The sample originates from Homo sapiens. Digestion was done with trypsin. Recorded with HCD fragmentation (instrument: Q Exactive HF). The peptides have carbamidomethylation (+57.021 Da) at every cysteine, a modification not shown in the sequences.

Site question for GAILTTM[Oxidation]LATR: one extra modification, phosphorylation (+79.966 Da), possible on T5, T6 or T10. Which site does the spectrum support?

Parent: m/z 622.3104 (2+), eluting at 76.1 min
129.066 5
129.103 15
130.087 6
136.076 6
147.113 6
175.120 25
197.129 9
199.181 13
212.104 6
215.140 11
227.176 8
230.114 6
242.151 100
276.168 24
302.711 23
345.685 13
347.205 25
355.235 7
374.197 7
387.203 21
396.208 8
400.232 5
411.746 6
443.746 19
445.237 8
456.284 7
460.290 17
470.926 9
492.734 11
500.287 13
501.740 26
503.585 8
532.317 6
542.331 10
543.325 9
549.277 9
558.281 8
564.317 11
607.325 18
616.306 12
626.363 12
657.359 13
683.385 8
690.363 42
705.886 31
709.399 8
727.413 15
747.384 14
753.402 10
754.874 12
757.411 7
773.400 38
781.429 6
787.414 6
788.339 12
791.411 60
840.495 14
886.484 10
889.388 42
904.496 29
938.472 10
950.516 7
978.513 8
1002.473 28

The modification is assigned to T6: GAILTT[Phospho]M[Oxidation]LATR. Fits T6, not T5: b5 at 456.284 and y6 at 788.339. The observation of y2 at 276.168, y3 at 347.205 and y5 at 607.325 is consistent with T6 and inconsistent with T10.

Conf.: secure, 99%
Labelled peaks: 129.066 = b2; 175.120 = y1; 197.129 = internal-LT-18; 199.181 = internal-IL-28; 215.140 = internal-LT; 227.176 = internal-IL; 242.151 = b3; 276.168 = y2; 345.685 = y6-98^2; 347.205 = y3; 355.235 = b4; 396.208 = y7-98^2; 456.284 = b5; 460.290 = y4; 492.734 = y8-18^2; 501.740 = y8^2; 543.325 = y5-64; 549.277 = y9-18^2; 558.281 = y9^2; 607.325 = y5; 690.363 = y6-98; 788.339 = y6; 791.411 = y7-98; 889.388 = y7; 904.496 = y8-98; 938.472 = y8-64; 1002.473 = y8